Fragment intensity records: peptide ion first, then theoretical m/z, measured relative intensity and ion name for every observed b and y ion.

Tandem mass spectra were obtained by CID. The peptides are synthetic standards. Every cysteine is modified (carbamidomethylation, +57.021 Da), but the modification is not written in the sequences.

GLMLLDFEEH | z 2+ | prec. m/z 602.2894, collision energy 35
285.119 2 y2
302.153 21 b3
414.162 10 y3
415.237 30 b4
451.716 4 y7++
517.237 56 y8++
528.321 58 b5
561.230 20 y4
573.779 19 y9++
643.348 11 b6
676.257 100 y5
789.341 89 y6
790.417 42 b7
902.425 43 y7
919.459 4 b8
1033.466 13 y8
1048.502 3 b9

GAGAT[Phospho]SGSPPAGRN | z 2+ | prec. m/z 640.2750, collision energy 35
257.124 2 b4
289.162 1 y2
346.183 9 y3
417.220 2 y4
438.138 2 b5
514.273 8 y5
525.170 5 b6
574.248 16 b13++
576.246 4 y12++
582.192 21 b7
611.326 100 y6
669.224 8 b8
698.358 10 y7
755.379 15 y8
766.277 1 b9
842.411 11 y9
934.367 3 b11
1023.426 3 y10

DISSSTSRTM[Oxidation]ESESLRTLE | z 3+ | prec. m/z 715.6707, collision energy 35
229.118 5 b2
261.145 1 y2
316.150 4 b3
362.192 2 y3
403.182 1 b4
467.746 1 y8++
468.225 2 b9++
490.214 1 b5
518.293 10 y4
532.267 2 y9++
541.743 4 b10++
591.262 3 b6
605.785 2 y10++
606.264 6 b11++
631.377 7 y5
649.780 11 b12++
656.308 5 y11++
678.294 7 b7
734.359 4 y12++
757.817 7 b14++
777.875 8 y13++
814.359 6 b15++
828.399 24 y14++
834.395 7 b8
847.452 5 y7
871.915 26 y15++
892.410 19 b16++
915.431 22 y16++
934.484 16 y8
935.443 14 b9
942.934 35 b17++
958.947 100 y17++
999.476 54 b18++
1063.527 3 y9
1082.478 1 b10

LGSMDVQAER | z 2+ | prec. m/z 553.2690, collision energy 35
171.113 5 b2
175.119 8 y1
258.145 13 b3
304.162 16 y2
375.199 46 y3
389.185 6 b4
424.700 4 y7++
468.216 40 y8++
496.727 14 y9++
503.257 74 y4
504.212 42 b5
602.326 61 y5
603.281 27 b6
717.353 100 y6
731.339 17 b7
802.376 7 b8
848.393 31 y7
931.419 11 b9
935.425 33 y8
992.447 26 y9

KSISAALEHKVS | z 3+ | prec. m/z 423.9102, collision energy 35
205.118 6 y2
216.134 6 b2
235.640 18 y4++
244.147 3 b5++
300.161 9 y5++
329.218 6 b3
333.213 9 y3
336.208 3 b7++
356.703 24 y6++
392.222 21 y7++
400.729 3 b8++
416.250 6 b4
427.740 3 y8++
469.259 12 b9++
470.272 45 y4
471.256 48 y9++
487.287 33 b5
527.798 94 y10++
533.306 24 b10++
558.325 27 b6
571.314 100 y11++
582.840 55 b11++
599.315 30 y5
671.409 6 b7
712.399 9 y6
783.436 3 y7
800.451 3 b8
937.510 3 b9

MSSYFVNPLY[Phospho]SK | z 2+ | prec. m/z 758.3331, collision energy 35
234.145 3 y2
306.112 1 b3
450.715 8 y7++
469.175 4 b4
477.174 13 y3
524.249 4 y8++
590.259 3 y4
605.781 5 y9++
616.244 7 b5
649.297 10 y10++
687.311 42 y5
692.813 6 y11++
715.312 30 b6
801.354 100 y6
829.355 9 b7
900.423 34 y7
926.408 1 b8
1039.492 7 b9
1047.491 54 y8
1210.554 8 y9
1282.521 11 b10
1297.586 7 y10
1369.553 3 b11
1384.618 2 y11

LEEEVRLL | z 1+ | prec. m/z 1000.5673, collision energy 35
372.177 3 b3
401.287 4 y3
500.355 73 y4
501.219 11 b4
600.288 7 b5
629.398 35 y5
756.389 82 b6
758.441 100 y6
869.473 49 b7
887.483 71 y7

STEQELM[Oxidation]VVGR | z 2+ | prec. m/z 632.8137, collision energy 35
189.087 3 b2
232.140 97 y2
318.130 7 b3
331.209 49 y3
345.702 5 y6++
410.223 5 y7++
430.277 51 y4
446.188 10 b4
474.253 14 y8++
538.774 46 y9++
575.231 34 b5
577.313 63 y5
589.298 19 y10++
688.315 17 b6
690.397 61 y6
819.439 47 y7
835.350 25 b7
934.419 34 b8
947.498 42 y8
1033.487 100 b9
1076.541 10 y9
1090.509 14 b10

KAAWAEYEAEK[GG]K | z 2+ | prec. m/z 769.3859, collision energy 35
271.176 9 b3
329.171 9 b6++
389.251 75 y2
441.222 2 y6++
457.256 27 b4
475.224 2 b8++
518.293 15 y3
528.293 22 b5
541.262 2 y8++
575.264 2 b10++
589.330 47 y4
634.301 11 y9++
657.336 32 b6
669.820 16 y10++
696.333 26 b11++
705.338 43 y11++
718.373 34 y5
820.399 22 b7
881.436 66 y6
949.441 38 b8
1010.479 61 y7
1020.479 20 b9
1081.516 100 y8
1149.521 75 b10
1267.595 38 y9
1338.632 34 y10
1391.659 24 b11
1409.670 35 y11

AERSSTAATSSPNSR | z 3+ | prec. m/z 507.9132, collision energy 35
201.087 2 b2
262.151 1 y2
357.188 1 b3
374.683 1 y7++
376.194 1 y3
387.691 4 b8++
410.201 2 y8++
438.215 8 b9++
444.220 2 b4
445.720 3 y9++
473.247 23 y4
481.731 9 b10++
496.244 100 y10++
525.247 10 b11++
560.279 7 y5
630.794 3 b13++
632.300 1 b6
647.311 4 y6
661.326 28 y13++
674.310 7 b14++
703.337 2 b7
748.358 2 y7
774.374 1 b8

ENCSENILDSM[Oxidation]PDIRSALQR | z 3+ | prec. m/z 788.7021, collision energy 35
365.720 2 y6++
422.262 6 y7++
528.301 30 y9++
574.331 1 y5
601.819 16 y10++
645.335 17 y11++
702.849 31 y12++
734.241 1 b6
759.391 100 y13++
815.933 20 y14++
843.516 2 y7
847.325 3 b7
872.954 46 y15++
937.475 14 y16++
960.409 1 b8
980.991 29 y17++
1061.007 16 y18++
1075.436 2 b9

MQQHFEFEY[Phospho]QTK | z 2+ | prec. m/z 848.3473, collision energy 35
248.160 4 y2
260.106 6 b2
376.219 6 y3
388.165 6 b3
401.171 1 b6++
448.184 2 y6++
474.705 3 b7++
512.705 2 y7++
525.224 29 b4
539.227 9 b8++
586.239 14 y8++
619.249 47 y4
654.768 26 y9++
660.741 13 b9++
672.292 40 b5
718.798 14 y10++
724.771 14 b10++
748.291 53 y5
775.294 39 b11++
782.827 3 y11++
801.335 58 b6
895.360 59 y6
948.403 30 b7
1024.402 17 y7
1077.446 43 b8
1171.471 100 y8
1308.530 56 y9
1320.475 15 b9
1436.588 2 y10
1448.534 19 b10
1549.582 7 b11

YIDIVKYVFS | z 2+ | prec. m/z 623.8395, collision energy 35
253.118 42 y2
277.155 28 b2
352.187 2 y3
392.182 26 b3
485.766 1 y8++
497.784 12 b8++
505.266 31 b4
515.250 12 y4
542.308 12 y9++
571.318 34 b9++
604.334 46 b5
643.345 33 y5
732.429 6 b6
742.413 59 y6
855.497 16 y7
895.492 11 b7
970.524 92 y8
994.561 100 b8
1141.629 19 b9

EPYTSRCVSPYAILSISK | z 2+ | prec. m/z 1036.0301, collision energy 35
347.229 3 y3
434.261 13 y4
547.345 16 y5
660.429 8 y6
670.801 2 b11++
706.319 16 b12++
731.466 7 y7
734.347 3 b6
762.861 13 b13++
790.927 3 y14++
819.403 5 b14++
841.451 6 y15++
862.919 4 b15++
894.529 3 y8
919.461 2 b16++
922.982 11 y16++
962.977 8 b17++
971.509 100 y17++
991.582 19 y9
993.446 16 b8
1078.614 13 y10
1080.478 21 b9
1177.531 3 b10
1337.713 4 y12
1340.594 9 b11
1411.631 14 b12
1524.715 19 b13
1580.846 2 y14
1637.799 18 b14
1681.894 2 y15
1724.831 5 b15
1837.915 8 b16
1924.947 2 b17